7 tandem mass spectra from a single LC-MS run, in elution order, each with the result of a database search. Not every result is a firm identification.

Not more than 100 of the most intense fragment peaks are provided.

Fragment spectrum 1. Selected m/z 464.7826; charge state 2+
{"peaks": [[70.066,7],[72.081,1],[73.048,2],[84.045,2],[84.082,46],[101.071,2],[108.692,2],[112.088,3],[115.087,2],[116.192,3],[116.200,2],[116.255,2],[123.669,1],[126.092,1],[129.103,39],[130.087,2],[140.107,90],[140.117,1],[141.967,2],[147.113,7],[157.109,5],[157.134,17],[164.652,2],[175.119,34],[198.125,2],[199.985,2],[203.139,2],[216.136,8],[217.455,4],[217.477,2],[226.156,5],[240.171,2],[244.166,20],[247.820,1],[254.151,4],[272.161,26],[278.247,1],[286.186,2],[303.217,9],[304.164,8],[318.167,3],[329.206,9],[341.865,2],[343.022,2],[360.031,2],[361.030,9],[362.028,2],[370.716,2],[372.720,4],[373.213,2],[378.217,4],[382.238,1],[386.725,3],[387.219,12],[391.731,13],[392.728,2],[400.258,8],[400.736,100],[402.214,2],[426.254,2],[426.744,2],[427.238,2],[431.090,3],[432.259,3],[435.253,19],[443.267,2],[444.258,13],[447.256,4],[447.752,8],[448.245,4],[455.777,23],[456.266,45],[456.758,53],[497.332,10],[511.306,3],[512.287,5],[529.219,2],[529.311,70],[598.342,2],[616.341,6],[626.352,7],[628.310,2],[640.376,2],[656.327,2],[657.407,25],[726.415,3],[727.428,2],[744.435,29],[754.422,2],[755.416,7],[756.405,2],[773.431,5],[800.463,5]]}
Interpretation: K[Propionyl]SKPERK
Reliability: 0.80
Lower-ranked matches: something unlisted, probability 0.20
Ion assignments:
m/z 529.31: y4+
m/z 84.08: imm(K-NH3)
m/z 456.27: precursor-NH3++
m/z 129.10: y1-H2O+
m/z 744.44: y6+
m/z 272.16: b2+
m/z 657.41: y5+
m/z 455.78: precursor-H2O++
m/z 244.17: a2+
m/z 157.13: a1+
m/z 391.73: b6++
m/z 329.21: y5++
m/z 303.22: y2+
m/z 400.26: b3+
m/z 626.35: b5+
m/z 147.11: y1+
m/z 70.07: imm(P)
m/z 512.29: y4-NH3+
m/z 372.72: y6++
m/z 254.15: b2-H2O+
m/z 511.31: y4-H2O+
m/z 112.09: imm(R-NH3)
m/z 432.26: y3+
m/z 130.09: y1-NH3+
m/z 640.38: y5-NH3+
m/z 84.05: imm(E-H2O)
m/z 286.19: y2-NH3+

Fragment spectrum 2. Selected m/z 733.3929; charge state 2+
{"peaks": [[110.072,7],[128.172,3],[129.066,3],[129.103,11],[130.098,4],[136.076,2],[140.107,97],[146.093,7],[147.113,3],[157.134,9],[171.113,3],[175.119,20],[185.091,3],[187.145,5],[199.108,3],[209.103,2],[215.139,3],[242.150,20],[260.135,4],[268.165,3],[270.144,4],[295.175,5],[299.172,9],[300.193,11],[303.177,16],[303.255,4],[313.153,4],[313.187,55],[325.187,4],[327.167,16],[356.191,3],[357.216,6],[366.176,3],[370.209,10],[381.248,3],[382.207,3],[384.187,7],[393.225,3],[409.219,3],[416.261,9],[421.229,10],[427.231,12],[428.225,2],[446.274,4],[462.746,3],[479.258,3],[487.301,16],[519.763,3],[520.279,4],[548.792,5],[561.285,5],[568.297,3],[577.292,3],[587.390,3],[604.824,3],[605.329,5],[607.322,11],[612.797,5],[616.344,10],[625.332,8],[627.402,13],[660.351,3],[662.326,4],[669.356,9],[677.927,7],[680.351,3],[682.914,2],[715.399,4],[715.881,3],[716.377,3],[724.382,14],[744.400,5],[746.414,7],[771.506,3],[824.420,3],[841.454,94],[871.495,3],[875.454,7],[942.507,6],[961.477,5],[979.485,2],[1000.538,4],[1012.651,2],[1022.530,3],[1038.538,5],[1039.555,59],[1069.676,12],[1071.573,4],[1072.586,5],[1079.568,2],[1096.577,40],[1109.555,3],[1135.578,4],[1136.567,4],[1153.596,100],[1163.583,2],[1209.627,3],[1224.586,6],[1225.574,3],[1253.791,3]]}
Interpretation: AGK[Propionyl]GGPTPQEAIQR
Reliability: 0.90
Lower-ranked matches: none
Ion assignments:
m/z 1153.60: y11+
m/z 841.45: y7+
m/z 1039.56: y9+
m/z 313.19: b3+
m/z 1096.58: y10+
m/z 175.12: y1+
m/z 242.15: int. GK[Propionyl]
m/z 303.18: y2+
m/z 327.17: int. TPQ
m/z 487.30: y4+
m/z 724.38: precursor-H2O++
m/z 427.23: b5+
m/z 607.32: b7-H2O+
m/z 616.34: y5+
m/z 370.21: b4+
m/z 421.23: y7++
m/z 416.26: y3+
m/z 669.36: y12++
m/z 299.17: int. GK[Propionyl]G
m/z 625.33: b7+
m/z 942.51: y8+
m/z 961.48: b10-H2O+
m/z 548.79: y10++
m/z 744.40: y6+
m/z 295.18: b3-H2O+
m/z 1136.57: y11-NH3+
m/z 1135.58: y11-H2O+
m/z 520.28: y9++
m/z 313.15: int. GGPT
m/z 171.11: int. PT-CO
m/z 409.22: b5-H2O+
m/z 1022.53: y9-NH3+
m/z 660.35: y12-H2O++
m/z 824.42: y7-NH3+
m/z 462.75: y8-H2O++
m/z 356.19: int. GK[Propionyl]GG
m/z 199.11: int. PT
m/z 568.30: y11-H2O++
m/z 129.07: b2+
m/z 979.49: b10+

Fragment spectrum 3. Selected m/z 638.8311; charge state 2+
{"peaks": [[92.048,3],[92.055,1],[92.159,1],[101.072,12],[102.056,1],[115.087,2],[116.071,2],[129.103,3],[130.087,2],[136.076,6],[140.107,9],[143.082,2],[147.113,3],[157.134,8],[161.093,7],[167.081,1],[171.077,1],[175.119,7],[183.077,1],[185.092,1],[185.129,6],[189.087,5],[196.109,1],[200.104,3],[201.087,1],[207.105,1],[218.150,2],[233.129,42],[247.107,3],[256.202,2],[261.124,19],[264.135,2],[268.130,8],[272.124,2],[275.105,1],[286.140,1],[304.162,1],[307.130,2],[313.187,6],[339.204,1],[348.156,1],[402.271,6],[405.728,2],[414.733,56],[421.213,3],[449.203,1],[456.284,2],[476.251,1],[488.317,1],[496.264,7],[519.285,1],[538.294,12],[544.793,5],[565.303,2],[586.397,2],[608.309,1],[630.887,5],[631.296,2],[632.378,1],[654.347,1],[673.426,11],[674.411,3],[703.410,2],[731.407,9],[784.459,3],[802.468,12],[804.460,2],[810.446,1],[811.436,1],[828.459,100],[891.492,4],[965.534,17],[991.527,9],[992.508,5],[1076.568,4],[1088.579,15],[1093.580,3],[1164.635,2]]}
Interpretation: TSPYPGSK[Propionyl]VER
Reliability: 0.85
Lower-ranked matches: something unlisted, probability 0.15
Ion assignments:
m/z 828.46: y7+
m/z 414.73: y7++
m/z 233.13: int. PY-CO
m/z 261.12: int. PY
m/z 1088.58: y9+
m/z 991.53: y8+
m/z 731.41: y6+
m/z 268.13: b3-H2O+
m/z 161.09: a2+
m/z 175.12: y1+
m/z 496.26: y8++
m/z 136.08: imm(Y)
m/z 189.09: b2+
m/z 544.79: y9++
m/z 405.73: y7-H2O++
m/z 171.08: b2-H2O+
m/z 348.16: int. SPY
m/z 102.06: imm(E)
m/z 286.14: b3+
m/z 654.35: int. PGSK[Propionyl]VE
m/z 167.08: int. SP-H2O
m/z 449.20: b4+
m/z 811.44: y7-NH3+
m/z 185.09: int. SP
m/z 810.45: y7-H2O+
m/z 304.16: y2+

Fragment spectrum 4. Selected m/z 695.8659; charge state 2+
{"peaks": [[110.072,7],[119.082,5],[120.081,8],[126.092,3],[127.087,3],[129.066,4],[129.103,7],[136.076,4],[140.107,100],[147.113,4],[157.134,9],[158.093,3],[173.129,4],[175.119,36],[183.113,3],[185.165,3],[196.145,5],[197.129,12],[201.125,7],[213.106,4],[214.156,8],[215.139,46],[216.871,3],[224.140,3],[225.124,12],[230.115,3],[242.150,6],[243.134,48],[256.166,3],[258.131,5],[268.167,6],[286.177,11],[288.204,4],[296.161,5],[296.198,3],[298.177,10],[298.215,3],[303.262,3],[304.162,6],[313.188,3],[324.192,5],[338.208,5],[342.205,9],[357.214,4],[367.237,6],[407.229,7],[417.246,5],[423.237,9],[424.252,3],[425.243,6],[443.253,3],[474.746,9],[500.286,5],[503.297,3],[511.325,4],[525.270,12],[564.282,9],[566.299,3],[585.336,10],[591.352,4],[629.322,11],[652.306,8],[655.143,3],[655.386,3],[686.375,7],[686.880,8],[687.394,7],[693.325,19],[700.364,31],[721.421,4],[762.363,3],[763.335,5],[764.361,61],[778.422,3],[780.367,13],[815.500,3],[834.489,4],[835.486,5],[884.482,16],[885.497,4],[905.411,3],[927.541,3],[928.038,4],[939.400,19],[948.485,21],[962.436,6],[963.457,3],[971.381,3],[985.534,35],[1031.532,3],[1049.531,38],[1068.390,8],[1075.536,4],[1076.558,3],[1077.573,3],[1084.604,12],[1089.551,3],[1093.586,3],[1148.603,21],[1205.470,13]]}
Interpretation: ELVTK[Propionyl]AEM[Oxidation]LER
Reliability: 0.90
Lower-ranked matches: none
Ion assignments:
m/z 764.36: y6+
m/z 243.13: b2+
m/z 215.14: a2+
m/z 1049.53: y8+
m/z 175.12: y1+
m/z 985.53: y8-CH4SO+
m/z 700.36: y6-CH4SO+
m/z 1148.60: y9+
m/z 948.49: y7+
m/z 693.33: y5+
m/z 884.48: y7-CH4SO+
m/z 525.27: y8++
m/z 225.12: b2-H2O+
m/z 1084.60: y9-CH4SO+
m/z 629.32: y5-CH4SO+
m/z 564.28: y4+
m/z 342.21: b3+
m/z 474.75: y7++
m/z 425.24: b4-H2O+
m/z 304.16: y2+
m/z 324.19: b3-H2O+
m/z 417.25: y3+
m/z 500.29: y4-CH4SO+
m/z 357.21: int. TK[Propionyl]A
m/z 158.09: y1-NH3+
m/z 443.25: b4+

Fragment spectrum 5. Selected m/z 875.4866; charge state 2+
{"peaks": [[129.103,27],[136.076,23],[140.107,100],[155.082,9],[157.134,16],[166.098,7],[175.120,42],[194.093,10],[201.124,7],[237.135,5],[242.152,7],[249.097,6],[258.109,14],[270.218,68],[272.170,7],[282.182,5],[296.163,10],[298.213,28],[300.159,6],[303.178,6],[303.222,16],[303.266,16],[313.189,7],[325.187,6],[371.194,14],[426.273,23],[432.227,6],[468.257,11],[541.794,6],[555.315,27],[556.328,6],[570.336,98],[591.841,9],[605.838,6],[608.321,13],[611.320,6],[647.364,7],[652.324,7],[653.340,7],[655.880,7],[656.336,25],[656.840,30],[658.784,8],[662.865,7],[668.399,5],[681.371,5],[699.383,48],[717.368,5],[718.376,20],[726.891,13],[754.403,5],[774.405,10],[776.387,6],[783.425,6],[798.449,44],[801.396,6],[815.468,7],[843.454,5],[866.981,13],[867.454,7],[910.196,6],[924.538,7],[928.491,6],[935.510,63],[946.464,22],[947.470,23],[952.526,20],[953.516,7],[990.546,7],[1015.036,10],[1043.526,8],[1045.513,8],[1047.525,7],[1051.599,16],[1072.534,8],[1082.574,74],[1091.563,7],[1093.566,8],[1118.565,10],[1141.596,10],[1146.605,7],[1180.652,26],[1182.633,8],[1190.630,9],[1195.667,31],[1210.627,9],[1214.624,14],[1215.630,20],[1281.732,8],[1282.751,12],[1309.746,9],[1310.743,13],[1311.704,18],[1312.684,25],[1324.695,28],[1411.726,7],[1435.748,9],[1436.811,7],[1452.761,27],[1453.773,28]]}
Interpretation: K[Propionyl]IQELFHVEPGLQR
Reliability: 0.90
Lower-ranked matches: none
Ion assignments:
m/z 570.34: y5+
m/z 1082.57: y9+
m/z 270.22: a2+
m/z 935.51: y8+
m/z 699.38: y6+
m/z 798.45: y7+
m/z 175.12: y1+
m/z 1195.67: y10+
m/z 298.21: b2+
m/z 1324.70: y11+
m/z 1453.77: y12+ iso1
m/z 555.32: b4+
m/z 1452.76: y12+
m/z 1180.65: b9+
m/z 426.27: b3+
m/z 718.38: y12-NH3++
m/z 952.53: b7+
m/z 1051.60: b8+
m/z 157.13: a1+
m/z 371.19: int. IQE
m/z 258.11: int. QE
m/z 866.98: precursor-NH3++
m/z 726.89: y12++
m/z 468.26: y8++
m/z 1435.75: y12-NH3+
m/z 155.08: int. PG
m/z 242.15: int. IQ
m/z 662.87: y11++
m/z 924.54: a7+
m/z 815.47: b6+
m/z 783.43: y13++
m/z 541.79: y9++
m/z 303.18: y2+
m/z 681.37: y6-H2O+
m/z 237.14: int. HV
m/z 668.40: b5+

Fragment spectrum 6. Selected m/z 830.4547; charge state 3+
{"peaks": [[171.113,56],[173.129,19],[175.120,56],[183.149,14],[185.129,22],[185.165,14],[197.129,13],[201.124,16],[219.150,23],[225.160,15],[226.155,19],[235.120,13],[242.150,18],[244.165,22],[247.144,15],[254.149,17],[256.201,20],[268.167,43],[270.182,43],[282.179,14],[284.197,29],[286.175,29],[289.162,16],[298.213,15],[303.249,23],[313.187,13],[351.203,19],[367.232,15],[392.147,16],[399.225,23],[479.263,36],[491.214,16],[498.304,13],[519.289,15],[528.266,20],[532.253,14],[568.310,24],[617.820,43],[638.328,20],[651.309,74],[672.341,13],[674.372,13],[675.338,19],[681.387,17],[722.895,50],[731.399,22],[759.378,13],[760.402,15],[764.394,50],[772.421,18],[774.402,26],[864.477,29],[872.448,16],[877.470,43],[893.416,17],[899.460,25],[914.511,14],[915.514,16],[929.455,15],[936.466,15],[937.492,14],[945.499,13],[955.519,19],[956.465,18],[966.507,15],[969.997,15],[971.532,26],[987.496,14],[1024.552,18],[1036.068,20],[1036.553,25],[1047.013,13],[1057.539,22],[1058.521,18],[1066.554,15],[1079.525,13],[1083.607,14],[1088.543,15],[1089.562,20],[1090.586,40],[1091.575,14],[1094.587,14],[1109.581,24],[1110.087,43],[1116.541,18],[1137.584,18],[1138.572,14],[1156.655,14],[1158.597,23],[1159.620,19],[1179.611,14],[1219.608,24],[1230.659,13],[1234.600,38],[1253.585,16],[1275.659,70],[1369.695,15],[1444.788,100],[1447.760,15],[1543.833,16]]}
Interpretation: GIVFEDVK[Propionyl]VPKENVLIGDGAGFK selected as M+2
Reliability: 0.90
Lower-ranked matches: none
Ion assignments:
m/z 1444.79: y14+
m/z 651.31: y7+
m/z 171.11: b2+
m/z 722.90: y14++
m/z 764.39: y8+
m/z 877.47: y9+
m/z 270.18: b3+
m/z 1110.09: y20++ iso1
m/z 1090.59: y11+
m/z 479.26: y5+
m/z 284.20: int. LIG
m/z 864.48: y16++
m/z 971.53: y18++
m/z 1219.61: y12+
m/z 1109.58: y20++
m/z 568.31: int. PKENV
m/z 399.23: int. DVK[Propionyl]
m/z 1036.07: y19++
m/z 528.27: int. EDVK[Propionyl]
m/z 351.20: y3+
m/z 772.42: y15++
m/z 1024.55: b19-H2O++
m/z 491.21: int. VFED
m/z 392.15: int. FED
m/z 1543.83: y15+
m/z 760.40: b7+
m/z 674.37: y13++

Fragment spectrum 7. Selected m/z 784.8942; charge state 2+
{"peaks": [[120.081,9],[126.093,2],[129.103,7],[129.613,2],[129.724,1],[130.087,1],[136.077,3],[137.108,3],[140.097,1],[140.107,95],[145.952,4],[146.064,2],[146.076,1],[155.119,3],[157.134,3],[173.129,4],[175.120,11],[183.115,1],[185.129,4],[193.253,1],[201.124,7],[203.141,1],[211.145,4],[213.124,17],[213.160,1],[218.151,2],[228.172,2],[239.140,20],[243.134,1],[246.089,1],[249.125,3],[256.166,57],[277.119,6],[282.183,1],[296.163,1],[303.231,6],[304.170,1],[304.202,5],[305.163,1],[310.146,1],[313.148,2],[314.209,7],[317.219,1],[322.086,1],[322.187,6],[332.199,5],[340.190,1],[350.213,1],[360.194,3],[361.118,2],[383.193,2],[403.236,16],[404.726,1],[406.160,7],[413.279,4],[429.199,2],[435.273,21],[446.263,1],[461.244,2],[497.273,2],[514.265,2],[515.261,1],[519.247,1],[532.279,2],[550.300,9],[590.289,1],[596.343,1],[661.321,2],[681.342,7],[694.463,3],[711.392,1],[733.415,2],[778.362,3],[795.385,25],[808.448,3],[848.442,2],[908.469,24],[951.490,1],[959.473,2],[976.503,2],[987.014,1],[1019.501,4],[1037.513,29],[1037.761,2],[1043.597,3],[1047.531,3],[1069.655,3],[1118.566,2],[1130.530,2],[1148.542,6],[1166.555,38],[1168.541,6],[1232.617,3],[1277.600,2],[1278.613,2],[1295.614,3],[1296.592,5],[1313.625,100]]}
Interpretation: AK[Propionyl]FEELNMDLFR
Reliability: 0.90
Lower-ranked matches: none
Ion assignments:
m/z 1313.63: y10+
m/z 256.17: b2+
m/z 1166.56: y9+
m/z 1037.51: y8+
m/z 795.39: y6+
m/z 908.47: y7+
m/z 435.27: y3+
m/z 239.14: b2-NH3+
m/z 403.24: b3+
m/z 175.12: y1+
m/z 120.08: imm(F)
m/z 550.30: y4+
m/z 681.34: y5+
m/z 406.16: int. FEE
m/z 322.19: y2+
m/z 1148.54: y9-H2O+
m/z 277.12: int. FE
m/z 304.20: int. K[Propionyl]F-CO
m/z 1296.59: y10-NH3+
m/z 332.20: int. K[Propionyl]F
m/z 778.36: y6-NH3+
m/z 1295.61: y10-H2O+
m/z 249.13: int. FE-CO
m/z 532.28: b4+
m/z 461.24: int. K[Propionyl]FE
m/z 228.17: a2+
m/z 361.12: int. NMD
m/z 661.32: b5+
m/z 514.27: b4-H2O+
m/z 519.25: int. FEEL
m/z 305.16: y2-NH3+
m/z 590.29: int. K[Propionyl]FEE
m/z 243.13: int. EL

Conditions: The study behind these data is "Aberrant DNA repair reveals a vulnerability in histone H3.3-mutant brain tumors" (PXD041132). Origin (species): Homo sapiens. Experimental condition: strain: U2OS; material: cells (histone gel bands from total extract). The enzyme used for digestion was trypsin. Acquisition: HCD on Q Exactive HF.